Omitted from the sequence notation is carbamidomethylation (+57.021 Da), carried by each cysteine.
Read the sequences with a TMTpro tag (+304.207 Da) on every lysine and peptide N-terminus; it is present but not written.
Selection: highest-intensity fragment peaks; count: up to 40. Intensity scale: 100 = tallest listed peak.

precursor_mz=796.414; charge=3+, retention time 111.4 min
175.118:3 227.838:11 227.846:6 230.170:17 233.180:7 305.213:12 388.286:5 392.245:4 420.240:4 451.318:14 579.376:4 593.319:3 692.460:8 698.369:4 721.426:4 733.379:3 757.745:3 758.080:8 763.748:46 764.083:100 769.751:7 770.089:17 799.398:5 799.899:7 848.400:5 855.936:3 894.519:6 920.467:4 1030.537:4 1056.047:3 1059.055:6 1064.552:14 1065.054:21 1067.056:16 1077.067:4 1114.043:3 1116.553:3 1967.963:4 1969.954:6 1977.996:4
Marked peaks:
| m/z | ion |
|---|---|
| 451.318 | y_1 +K |
| 579.376 | y_2 +Q |
| 692.460 | y_3 +L |
| 894.519 | y_5 +SD |
| 721.426 | y_7++ +KD |
| 392.245 | b_1 +S |
| 593.319 | b_3 +SN |
| 733.379 | b_5-H3PO4 |
| 698.369 | b_8-H3PO4++ |
| 799.398 | b_10-H3PO4++ |
| 855.936 | b_11-H3PO4++ |
| 763.748 | precursor-H3PO4+++ |
| 305.213 | tag ion |
| 764.083 | precursor-H3PO4+++ iso1 |
| 799.899 | b_10-H3PO4++ iso1 |
Peptide candidates: {"SSNAS[+79.9663]DKDSDLQK": 0.95}
Modifications: phosphorylation on S5
Explained intensity: 55%
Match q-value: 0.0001
Residues whose order the peaks leave open: S2-N3, A4-D6, K7-D8, S9-D10

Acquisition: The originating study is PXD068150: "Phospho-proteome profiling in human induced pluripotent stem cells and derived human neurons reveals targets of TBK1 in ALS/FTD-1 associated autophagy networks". Derived from Homo sapiens. Cell pellets lysed in guanidine HCl, reduced, alkylated, LysC/trypsin digested, TMTpro 18-plex labelled and pooled; TiO2 phosphopeptide enrichment with flow-through kept; high-pH reversed-phase fractionation; Orbitrap LC-MS/MS with HCD MS2. Experimental condition: method: TMTpro 18-plex, Orbitrap HCD MS2. The protease used was trypsin. The experiment used HCD for fragmentation.